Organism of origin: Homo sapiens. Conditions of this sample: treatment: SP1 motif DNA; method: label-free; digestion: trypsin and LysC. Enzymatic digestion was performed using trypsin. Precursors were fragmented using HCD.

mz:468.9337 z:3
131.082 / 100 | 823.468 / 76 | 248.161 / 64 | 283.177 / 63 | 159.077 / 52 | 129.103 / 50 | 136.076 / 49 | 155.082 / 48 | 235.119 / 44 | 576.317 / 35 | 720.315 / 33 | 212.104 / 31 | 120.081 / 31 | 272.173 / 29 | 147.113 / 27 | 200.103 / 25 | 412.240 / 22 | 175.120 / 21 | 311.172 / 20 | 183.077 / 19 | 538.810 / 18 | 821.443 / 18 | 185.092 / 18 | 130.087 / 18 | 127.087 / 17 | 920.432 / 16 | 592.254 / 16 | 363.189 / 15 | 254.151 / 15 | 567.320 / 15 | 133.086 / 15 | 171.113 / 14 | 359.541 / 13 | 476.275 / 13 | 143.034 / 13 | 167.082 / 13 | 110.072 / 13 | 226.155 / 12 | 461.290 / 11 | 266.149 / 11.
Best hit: SALGPGVPHIIN[Deamidated]TK, very strong, 99%
Modifications: deamidation on N12
Elemental formula: C63H105N17O19
Monoisotopic mass: 1403.7773 Da
Error: +1.4 ppm
Protein: DNA-directed RNA polymerase I subunit RPA49 (POLR1E, Q9GZS1)
Location: 296-309
Organism: Homo sapiens
Precursor neutral mass: 1403.779 Da
Order not shown by the fragments: S1-A2, P5-V7, P8-I10
Peak identities:
imm(H): 110.072
internal GP-CO: 127.087
y1-H2O: 129.103
y1-NH3: 130.087
a2: 131.082
y1: 147.113
internal GP: 155.082
b2: 159.077
internal LG: 171.113
internal GPG: 212.104
internal PH: 235.119
y2: 248.161
b3-H2O: 254.151
b4-H2O: 311.172
y3: 363.189
y7 2+: 412.240
internal PHII: 461.290
y4: 476.275
y10 2+: 538.810
y11 2+: 567.320
internal PHIIN[Deamidated]: 576.317
y7: 823.468